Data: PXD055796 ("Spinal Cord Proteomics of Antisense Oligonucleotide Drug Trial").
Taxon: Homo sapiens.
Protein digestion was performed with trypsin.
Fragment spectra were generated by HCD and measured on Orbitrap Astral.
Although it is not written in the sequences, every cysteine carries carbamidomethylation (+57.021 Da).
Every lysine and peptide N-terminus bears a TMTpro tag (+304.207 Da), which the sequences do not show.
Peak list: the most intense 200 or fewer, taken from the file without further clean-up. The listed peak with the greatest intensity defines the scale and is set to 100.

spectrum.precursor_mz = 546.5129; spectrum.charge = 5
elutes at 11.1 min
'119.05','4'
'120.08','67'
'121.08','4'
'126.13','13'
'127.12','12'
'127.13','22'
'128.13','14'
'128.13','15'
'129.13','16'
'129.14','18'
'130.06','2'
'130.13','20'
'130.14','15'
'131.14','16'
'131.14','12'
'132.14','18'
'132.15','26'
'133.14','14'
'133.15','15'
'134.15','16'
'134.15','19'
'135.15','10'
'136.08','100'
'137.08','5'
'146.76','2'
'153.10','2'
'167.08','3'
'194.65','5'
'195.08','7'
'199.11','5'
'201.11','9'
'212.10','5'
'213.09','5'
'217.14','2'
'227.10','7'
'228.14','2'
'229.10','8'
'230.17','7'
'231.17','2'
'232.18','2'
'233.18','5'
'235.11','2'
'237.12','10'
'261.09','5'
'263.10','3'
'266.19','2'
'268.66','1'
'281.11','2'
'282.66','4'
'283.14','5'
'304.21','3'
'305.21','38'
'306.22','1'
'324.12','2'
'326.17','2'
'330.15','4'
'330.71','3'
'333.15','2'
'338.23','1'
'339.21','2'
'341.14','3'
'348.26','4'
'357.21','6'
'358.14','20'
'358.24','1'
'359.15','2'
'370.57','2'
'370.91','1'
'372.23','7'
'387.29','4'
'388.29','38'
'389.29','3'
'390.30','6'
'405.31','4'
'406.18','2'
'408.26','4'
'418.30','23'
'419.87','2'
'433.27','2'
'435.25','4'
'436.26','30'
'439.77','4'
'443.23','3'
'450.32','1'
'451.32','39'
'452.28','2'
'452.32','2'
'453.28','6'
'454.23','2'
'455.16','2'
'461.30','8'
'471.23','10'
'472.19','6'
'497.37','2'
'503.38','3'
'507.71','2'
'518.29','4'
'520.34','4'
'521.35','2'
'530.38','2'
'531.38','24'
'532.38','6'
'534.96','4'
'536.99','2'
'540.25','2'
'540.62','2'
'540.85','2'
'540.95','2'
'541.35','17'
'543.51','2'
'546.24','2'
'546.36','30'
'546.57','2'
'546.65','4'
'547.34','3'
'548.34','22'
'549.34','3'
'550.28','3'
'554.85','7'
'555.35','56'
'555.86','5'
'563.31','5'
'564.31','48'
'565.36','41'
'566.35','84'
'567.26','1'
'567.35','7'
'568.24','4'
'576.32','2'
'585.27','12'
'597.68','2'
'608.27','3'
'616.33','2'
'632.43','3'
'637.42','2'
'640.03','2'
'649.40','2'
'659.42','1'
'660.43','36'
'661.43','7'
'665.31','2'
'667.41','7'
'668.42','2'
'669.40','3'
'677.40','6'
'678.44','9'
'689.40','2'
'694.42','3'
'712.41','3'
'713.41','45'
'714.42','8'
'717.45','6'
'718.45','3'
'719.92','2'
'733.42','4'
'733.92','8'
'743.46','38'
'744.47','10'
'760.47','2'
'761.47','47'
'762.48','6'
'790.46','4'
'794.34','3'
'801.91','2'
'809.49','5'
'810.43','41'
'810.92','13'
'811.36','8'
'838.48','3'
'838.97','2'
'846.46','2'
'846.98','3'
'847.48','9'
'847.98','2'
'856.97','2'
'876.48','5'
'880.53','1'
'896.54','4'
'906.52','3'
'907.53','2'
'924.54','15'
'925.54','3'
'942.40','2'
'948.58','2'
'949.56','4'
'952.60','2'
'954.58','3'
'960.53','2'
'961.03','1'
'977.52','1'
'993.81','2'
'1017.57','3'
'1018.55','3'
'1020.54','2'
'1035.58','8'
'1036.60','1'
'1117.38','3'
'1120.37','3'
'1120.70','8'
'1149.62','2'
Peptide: MQLKPMEINPEMLNK
Estimated probability: 0.99
Mods: only the fixed ones; Chemical formula: C102[13C]21H209N23[15N]6O32S3; Explained intensity: 43%; Bond coverage: 12 of 14; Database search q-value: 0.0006; Species: Homo sapiens
Matched peaks:
mz,ion
126.13,tag reporter
127.12,tag reporter
127.13,tag reporter
128.13,tag reporter
128.13,tag reporter
129.13,tag reporter
129.14,tag reporter
130.13,tag reporter
130.14,tag reporter
131.14,tag reporter
131.14,tag reporter
132.14,tag reporter
132.15,tag reporter
133.14,tag reporter
133.15,tag reporter
134.15,tag reporter
134.15,tag reporter
135.15,tag reporter
305.21,intact tag
306.22,intact tag 13C
341.14,internal-NPE
358.14,internal-PME
359.15,internal-PME 13C
408.26,a1
436.26,b1
451.32,y1
452.32,y1 13C
454.23,internal-EINP
471.23,internal-PMEI
472.19,internal-NPEM
518.29,y6 2+
548.34,y2-NH3
549.34,y2-NH3 13C
555.35,b4 2+
555.86,b4 2+ 13C
564.31,b2
565.36,y2
585.27,internal-PMEIN
649.40,a3
669.40,b6 2+
677.40,b3
678.44,y3
733.92,b7 2+
790.46,b8 2+
801.91,y11-NH3 2+
809.49,y4
810.43,y11 2+
810.92,y11 2+ 13C
838.48,b9-H2O 2+
847.48,b9 2+
847.98,b9 2+ 13C
960.53,b11 2+
1017.57,y6-H2O
1018.55,y6-NH3
1035.58,y6
1149.62,y7